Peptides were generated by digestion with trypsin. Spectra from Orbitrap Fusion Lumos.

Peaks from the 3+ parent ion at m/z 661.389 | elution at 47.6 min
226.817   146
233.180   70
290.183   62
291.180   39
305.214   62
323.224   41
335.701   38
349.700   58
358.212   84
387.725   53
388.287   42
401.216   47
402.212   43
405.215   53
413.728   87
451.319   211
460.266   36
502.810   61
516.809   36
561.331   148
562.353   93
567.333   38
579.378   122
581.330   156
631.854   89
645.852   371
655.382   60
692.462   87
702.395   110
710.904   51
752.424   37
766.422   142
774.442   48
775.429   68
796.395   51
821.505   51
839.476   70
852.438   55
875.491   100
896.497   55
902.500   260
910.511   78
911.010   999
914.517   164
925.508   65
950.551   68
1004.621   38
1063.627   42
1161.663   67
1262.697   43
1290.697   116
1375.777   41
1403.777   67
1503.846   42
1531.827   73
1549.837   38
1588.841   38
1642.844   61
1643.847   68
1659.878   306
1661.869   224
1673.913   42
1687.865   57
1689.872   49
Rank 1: [TMTpro]-TRTQQIEELQK[TMTpro]
How sure: confident
Calculated monoisotopic mass: 1981.1453 Da
Matched intensity: 38%
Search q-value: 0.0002
Neutral mass: 1981.145 Da
Explained peaks:
  451.319 y1 +K[TMTpro]
  579.378 y2 +Q
  692.462 y3 +L
  821.505 y4 +E
  950.551 y5 +E
  1063.627 y6 +I
  710.904 y9^2 +TQQ
  460.266 b5^2
  516.809 b6^2 +I
  1161.663 b7 +E
  581.330 b7^2
  1290.697 b8 +E
  645.852 b8^2
  1403.777 b9 +L
  702.395 b9^2
  1531.827 b10 +Q
  766.422 b10^2
  774.442 b4-NH3
  387.725 b4-NH3^2
  902.500 b5-NH3
  1262.697 a8
  1375.777 a9
  1503.846 a10
  655.382 parent-H2O^3
  305.214 whole tag